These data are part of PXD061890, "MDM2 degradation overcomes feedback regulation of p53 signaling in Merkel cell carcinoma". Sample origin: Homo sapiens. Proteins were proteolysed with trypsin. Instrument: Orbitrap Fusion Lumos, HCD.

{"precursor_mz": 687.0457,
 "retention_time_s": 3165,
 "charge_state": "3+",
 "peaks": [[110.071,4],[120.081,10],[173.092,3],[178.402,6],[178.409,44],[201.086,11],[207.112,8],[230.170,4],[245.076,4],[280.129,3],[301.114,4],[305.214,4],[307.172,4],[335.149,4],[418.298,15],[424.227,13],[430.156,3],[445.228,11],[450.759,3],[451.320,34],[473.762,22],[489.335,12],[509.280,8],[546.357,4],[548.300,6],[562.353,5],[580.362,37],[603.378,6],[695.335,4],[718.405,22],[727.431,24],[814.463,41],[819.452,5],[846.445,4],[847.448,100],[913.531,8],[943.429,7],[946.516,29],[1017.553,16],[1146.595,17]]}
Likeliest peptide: [TMTpro]-IAGGDEVAEVSFEK[TMTpro]
Confidence in the match: 0.99
Modifications: a TMTpro tag on the N-terminus and a TMTpro tag on K14; Molecular formula: C79[13C]14H149N17[15N]4O30; Calculated monoisotopic mass: 2058.1130 Da; Precursor mass error: +1.1 ppm; Bond coverage: 13 of 13; Protein match: Kinesin-like protein KIF13B (KIF13B, Q9NQT8); Residues: 848-861; Protein's organism: Homo sapiens; Neutral mass: 2058.115 Da; Stretches of unproven order: none
Labelled peaks:
  120.081 F immonium
  173.092 int AE-CO
  201.086 int AE
  245.076 int DE
  301.114 int AGGD
  305.214 intact tag
  418.298 b1
  451.320 y1
  489.335 b2
  546.357 b3
  548.300 y7-H2O^2
  562.353 y2-H2O
  580.362 y2
  603.378 b4
  718.405 b5
  727.431 y3
  814.463 y4
  819.452 a6
  847.448 b6
  913.531 y5
  946.516 b7
  1017.553 b8
  1146.595 b9